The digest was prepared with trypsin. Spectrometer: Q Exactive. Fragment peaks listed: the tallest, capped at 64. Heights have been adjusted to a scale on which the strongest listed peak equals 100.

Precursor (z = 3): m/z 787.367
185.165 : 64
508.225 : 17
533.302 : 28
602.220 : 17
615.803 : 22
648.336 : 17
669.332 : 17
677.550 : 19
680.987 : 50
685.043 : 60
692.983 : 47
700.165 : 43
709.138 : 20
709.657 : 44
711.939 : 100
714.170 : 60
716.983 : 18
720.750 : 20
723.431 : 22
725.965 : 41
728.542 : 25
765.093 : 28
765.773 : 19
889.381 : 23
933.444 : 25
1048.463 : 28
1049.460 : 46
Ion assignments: 533.302 [y5], 648.336 [y6], 933.444 [y9], 1048.463 [y10], 889.381 [y16²⁺], 185.165 [a2]
Ranked matches:
* VIGNQAHADDYKDGNNDTVASR | 60%